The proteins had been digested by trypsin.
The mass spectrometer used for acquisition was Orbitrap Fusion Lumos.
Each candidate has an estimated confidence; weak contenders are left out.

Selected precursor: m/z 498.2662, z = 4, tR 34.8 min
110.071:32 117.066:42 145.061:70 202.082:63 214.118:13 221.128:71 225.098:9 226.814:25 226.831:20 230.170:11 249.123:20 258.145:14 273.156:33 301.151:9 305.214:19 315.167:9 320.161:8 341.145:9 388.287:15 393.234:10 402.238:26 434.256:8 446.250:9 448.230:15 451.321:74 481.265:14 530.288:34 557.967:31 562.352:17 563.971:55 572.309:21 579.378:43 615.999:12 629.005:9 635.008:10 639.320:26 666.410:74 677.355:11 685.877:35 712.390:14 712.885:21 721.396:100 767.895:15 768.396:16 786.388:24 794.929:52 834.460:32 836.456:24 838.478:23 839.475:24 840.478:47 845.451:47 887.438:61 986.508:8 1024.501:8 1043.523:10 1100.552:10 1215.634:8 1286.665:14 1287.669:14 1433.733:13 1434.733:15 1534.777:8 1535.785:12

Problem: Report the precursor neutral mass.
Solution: The calculation (m/z − 1.00728) × 4 returns 1989.036 Da.

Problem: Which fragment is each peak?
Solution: 721.396 y10²⁺ | 666.410 y3 | 451.321 y1 | 221.128 internal TF-CO | 145.061 b2 | 202.082 b3 | 563.971 y12³⁺ | 794.929 y11²⁺ | 845.451 y12²⁺ | 579.378 y2 | 117.066 a2 | 685.877 y9²⁺ | 530.288 y11³⁺ | 273.156 a4 | 110.071 Imm-H | 402.238 y4²⁺ | 712.885 y10-NH3²⁺ | 572.309 y7²⁺ | 249.123 internal TF | 305.214 tag ion | 562.352 y2-NH3 | 712.390 y10-H2O²⁺ | 481.265 y10³⁺ | 258.145 internal GVT | 214.118 internal GGV | 615.999 y14³⁺ | 393.234 y4-H2O²⁺ | 635.008 y15³⁺ | 225.098 internal HS | 315.167 internal GGVT | 341.145 internal PQD | 301.151 b4 | 446.250 internal FAAR | 320.161 internal TFA

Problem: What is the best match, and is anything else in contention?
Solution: SGGVTFAARPQDHSQK[TMTpro] (very high)